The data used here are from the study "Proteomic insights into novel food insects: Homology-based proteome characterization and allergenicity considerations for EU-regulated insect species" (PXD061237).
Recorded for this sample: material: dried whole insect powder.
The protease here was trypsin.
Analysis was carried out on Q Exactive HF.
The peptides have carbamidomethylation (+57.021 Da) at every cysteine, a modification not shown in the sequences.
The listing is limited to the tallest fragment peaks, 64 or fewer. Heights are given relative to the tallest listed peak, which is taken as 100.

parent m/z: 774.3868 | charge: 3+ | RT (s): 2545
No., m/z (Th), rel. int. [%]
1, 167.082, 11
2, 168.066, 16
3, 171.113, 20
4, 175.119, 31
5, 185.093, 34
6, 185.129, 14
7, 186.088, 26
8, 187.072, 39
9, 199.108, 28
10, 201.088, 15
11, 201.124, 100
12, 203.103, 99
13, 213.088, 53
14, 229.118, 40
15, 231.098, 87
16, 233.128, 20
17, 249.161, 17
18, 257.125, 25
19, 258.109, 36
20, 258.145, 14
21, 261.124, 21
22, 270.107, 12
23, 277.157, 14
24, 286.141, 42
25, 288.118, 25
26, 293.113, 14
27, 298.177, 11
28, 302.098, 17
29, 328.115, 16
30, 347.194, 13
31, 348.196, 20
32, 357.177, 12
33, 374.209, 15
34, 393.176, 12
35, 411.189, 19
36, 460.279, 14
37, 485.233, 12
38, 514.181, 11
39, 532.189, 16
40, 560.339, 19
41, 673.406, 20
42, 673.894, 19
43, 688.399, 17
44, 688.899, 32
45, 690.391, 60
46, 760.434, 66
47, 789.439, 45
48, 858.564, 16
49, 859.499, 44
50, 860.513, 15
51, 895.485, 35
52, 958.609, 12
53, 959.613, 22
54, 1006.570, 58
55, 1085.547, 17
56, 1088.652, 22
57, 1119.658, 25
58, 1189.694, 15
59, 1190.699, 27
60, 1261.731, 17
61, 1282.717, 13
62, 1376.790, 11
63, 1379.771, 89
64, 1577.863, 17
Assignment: TEGEDPDPTPYLFVSLEQKR - very strong, 99%
Formula: C103H157N25O36
Calculated monoisotopic mass: 2320.1223 Da
Mass error: +7.0 ppm
From protein: Myosin heavy chain isoform L (Mhc, A0A1B1NJ80)
Ions assigned: 171.113: int PT-CO | 175.119: y1+ | 187.072: int EG | 199.108: int PT | 201.124: int SL | 203.103: a2+ | 213.088: b2-H2O+ | 231.098: b2+ | 233.128: int PY-CO | 249.161: int YL-CO | 258.109: int EQ | 261.124: int PY | 270.107: b3-H2O+ | 277.157: int YL | 288.118: b3+ | 302.098: int GED | 328.115: int DPD | 374.209: int PYL | 411.189: int PDPT | 514.181: b5-H2O+ | 532.189: b5+ | 560.339: y9++ | 673.406: y5+ | 690.391: y11++ | 760.434: y6+ | 789.439: y13++ | 859.499: y7+ | 895.485: y15++ | 1006.570: y8+ | 1119.658: y9+ | 1282.717: y10+ | 1379.771: y11+ | 1577.863: y13+